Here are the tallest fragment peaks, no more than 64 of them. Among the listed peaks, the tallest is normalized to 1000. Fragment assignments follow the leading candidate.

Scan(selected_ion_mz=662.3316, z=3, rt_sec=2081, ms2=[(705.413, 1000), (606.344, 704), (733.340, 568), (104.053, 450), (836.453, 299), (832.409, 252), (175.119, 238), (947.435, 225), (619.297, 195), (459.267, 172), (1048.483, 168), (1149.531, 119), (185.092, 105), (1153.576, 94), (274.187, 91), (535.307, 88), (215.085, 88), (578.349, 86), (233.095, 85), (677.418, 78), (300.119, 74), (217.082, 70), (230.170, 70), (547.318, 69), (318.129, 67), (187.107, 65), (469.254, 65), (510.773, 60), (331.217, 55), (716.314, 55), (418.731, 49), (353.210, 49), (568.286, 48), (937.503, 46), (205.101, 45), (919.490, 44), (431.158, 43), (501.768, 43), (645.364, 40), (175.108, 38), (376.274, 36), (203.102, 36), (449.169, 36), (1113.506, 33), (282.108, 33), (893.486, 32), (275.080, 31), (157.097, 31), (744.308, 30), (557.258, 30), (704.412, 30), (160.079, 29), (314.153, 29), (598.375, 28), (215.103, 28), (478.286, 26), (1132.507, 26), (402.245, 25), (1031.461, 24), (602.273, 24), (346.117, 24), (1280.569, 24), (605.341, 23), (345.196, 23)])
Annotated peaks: y1 (175.119) | y2 (274.187) | y3 (402.245) | y4 (459.267) | y5 (619.297) | y6 (733.340) | y7 (832.409) | y8 (947.435) | y9 (1048.483) | y10 (1149.531) | y11 (1280.569) | b1 (331.217) | b2 (478.286) | b3 (535.307) | b4 (606.344) | b5 (705.413) | b6 (836.453) | b7 (937.503) | b9 (1153.576) | y5-NH3 (602.273) | y6-NH3 (716.314) | y9-NH3 (1031.461) | y10-NH3 (1132.507) | b7-H2O (919.490) | a4 (578.349) | a5 (677.418) | internal TT-CO (175.108) | internal TT-H2O (185.092) | internal DV-CO (187.107) | internal TT (203.102) | internal MT-CO (205.101) | internal MT-H2O (215.085) | internal DV (215.103) | internal TD (217.082) | internal MT (233.095) | internal NC[Carbamidomethyl] (275.080) | internal TTD-H2O (300.119) | internal TTD (318.129) | internal C[Carbamidomethyl]GQ (346.117) | internal MTTD (449.169) | imm(M) (104.053) | whole tag (230.170)
Match: [TMT6plex]-TFGAVMTTDVNC[Carbamidomethyl]GQVR
Assignment confidence: 99%
PTMs: a TMT 6/10/11-plex tag on the N-terminus and carbamidomethylation on C12 | Formula: C80[13C]4H138N23[15N]O27S2 | Monoisotopic mass: 1983.9709 Da | Precursor error: +1.0 ppm | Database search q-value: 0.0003 | Source protein: Type I-C CRISPR-associated protein Cas7/Csd2 (cas7c, A0ABX6NI78) | Residues: 118-133 | Order not fixed by the main ion series: none

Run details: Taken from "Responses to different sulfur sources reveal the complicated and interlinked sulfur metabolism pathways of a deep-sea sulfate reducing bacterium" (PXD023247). Organism(s): Oceanidesulfovibrio marinus. Sample conditions: run type: fraction series; strain: CS1; material: cells. Digest: trypsin. Spectra were recorded on Q Exactive Plus using HCD fragmentation.